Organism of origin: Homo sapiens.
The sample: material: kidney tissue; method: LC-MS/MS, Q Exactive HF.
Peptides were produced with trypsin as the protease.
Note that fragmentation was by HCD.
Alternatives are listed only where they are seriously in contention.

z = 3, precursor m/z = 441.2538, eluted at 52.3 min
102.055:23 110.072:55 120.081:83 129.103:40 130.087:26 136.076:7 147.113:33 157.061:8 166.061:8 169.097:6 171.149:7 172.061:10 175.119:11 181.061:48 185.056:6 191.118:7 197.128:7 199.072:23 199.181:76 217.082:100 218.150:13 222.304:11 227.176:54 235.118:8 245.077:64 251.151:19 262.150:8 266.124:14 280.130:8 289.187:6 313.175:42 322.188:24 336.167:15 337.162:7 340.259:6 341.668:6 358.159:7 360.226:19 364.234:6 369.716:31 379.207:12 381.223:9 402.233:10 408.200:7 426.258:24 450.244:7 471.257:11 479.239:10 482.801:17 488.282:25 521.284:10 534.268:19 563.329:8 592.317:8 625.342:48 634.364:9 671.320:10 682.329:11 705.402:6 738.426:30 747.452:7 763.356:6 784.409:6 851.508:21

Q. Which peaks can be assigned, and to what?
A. {"147.113": "y1", "218.150": "y2", "289.187": "y3", "360.226": "y4", "488.282": "y5", "625.342": "y6", "313.175": "y6^2", "738.426": "y7", "369.716": "y7^2", "851.508": "y8", "426.258": "y8^2", "482.801": "y9^2", "245.077": "b2", "358.159": "b3", "129.103": "y1-H2O", "130.087": "y1-NH3", "471.257": "y5-NH3", "217.082": "a2", "199.181": "int(IL-CO)", "227.176": "int(IL)", "251.151": "int(LH)", "266.124": "int(HQ)", "337.162": "int(HQA)", "340.259": "int(ILL)", "364.234": "int(LLH)", "379.207": "int(LHQ)", "408.200": "int(HQAA)", "450.244": "int(LHQA)", "102.055": "E immonium", "110.072": "H immonium"}

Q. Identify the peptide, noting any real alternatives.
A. DEILLLHQAAAK, near certain

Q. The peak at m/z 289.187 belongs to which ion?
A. m/z 289.187 is assigned as y3, that is, the last 3 residues (AAK), charge 1+.

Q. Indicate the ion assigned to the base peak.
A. The m/z 217.082 peak is a2, meaning the first 2 residues (DE), charge 1+, minus CO.

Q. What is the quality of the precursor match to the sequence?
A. Calc. m/z 441.2540, error -0.4 ppm.